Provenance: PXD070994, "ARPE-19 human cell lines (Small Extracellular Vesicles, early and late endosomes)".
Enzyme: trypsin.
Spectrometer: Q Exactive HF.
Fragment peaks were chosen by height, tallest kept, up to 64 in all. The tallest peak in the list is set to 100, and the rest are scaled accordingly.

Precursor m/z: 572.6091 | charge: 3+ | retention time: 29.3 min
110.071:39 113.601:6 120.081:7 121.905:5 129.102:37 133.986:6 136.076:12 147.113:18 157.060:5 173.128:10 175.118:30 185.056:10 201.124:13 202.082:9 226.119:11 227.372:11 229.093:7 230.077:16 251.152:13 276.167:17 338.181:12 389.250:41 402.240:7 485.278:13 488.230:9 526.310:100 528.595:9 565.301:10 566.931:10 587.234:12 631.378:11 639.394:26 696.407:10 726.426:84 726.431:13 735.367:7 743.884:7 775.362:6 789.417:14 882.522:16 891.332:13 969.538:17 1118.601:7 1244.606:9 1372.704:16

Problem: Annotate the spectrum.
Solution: 110.071 (imm H), 173.128 (SL-CO internal), 175.118 (y1), 201.124 (SL internal), 202.082 (a2), 229.093 (NN internal), 230.077 (b2), 251.152 (LH internal), 276.167 (y2), 338.181 (SLH internal), 389.250 (y3), 485.278 (y9 2+), 526.310 (y4), 565.301 (y10 2+), 566.931 (prec-NH3 3+), 587.234 (b5), 639.394 (y5), 726.426 (y6), 735.367 (y13-NH3 2+), 743.884 (y13 2+), 882.522 (y8), 891.332 (b8), 969.538 (y9), 1244.606 (y11), 1372.704 (y12)

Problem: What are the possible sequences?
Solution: DNNKDC[Carbamidomethyl]SGVSLHLTR (confidence 99%)

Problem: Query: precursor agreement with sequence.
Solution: The error is -0.1 ppm, given a calculated m/z of 572.6092.

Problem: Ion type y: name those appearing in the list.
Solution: y1, y2, y3, y4, y5, y6, y8, y9, y10, y11, y12 and y13.